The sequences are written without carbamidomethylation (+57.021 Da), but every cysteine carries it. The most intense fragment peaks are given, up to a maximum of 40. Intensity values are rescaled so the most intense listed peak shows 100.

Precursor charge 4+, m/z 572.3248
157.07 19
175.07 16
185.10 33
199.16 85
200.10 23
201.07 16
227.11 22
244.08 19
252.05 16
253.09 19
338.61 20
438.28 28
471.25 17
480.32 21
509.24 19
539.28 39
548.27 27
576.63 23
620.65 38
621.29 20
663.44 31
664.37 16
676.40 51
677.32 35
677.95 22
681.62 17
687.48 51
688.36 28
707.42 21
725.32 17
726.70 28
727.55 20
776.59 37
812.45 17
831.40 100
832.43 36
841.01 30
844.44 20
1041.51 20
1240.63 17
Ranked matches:
- IIAGDK[Label:13C(6)15N(2)]EVVIAQNDK[Label:13C(6)15N(2)]HTGPVR[Label:13C(6)15N(4)] [0.99]
Modifications: a heavy SILAC label on K6, a heavy SILAC label on K15 and a heavy SILAC label on R21
Precursor mass error: -0.0 ppm
Matched intensity: 49%
From protein: Protein transport protein Sec31A (SEC31A, O94979)
Position in protein: 106-126
Order not fixed by the main ion series: A3-K6, V9-I10, A11-Q12, N13-D14, G18-V20
Ion assignments:
y1: 185.10
a2: 199.16
b2: 227.11
y6 2+: 338.61
y4: 438.28
y5: 539.28
y11 2+: 620.65
y6: 676.40
y19 3+: 687.48
a7: 707.42
y20 3+: 725.32
y13 2+: 726.70
y14 2+: 776.59
y7: 812.45
y15 2+: 841.01
y9: 1041.51
y11: 1240.63

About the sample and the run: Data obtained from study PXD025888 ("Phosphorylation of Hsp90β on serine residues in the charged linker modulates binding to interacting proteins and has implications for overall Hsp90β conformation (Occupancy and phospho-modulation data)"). The sample is from Homo sapiens. The instrument was Orbitrap Fusion. Fragment m/z values are accurate only to about 0.5.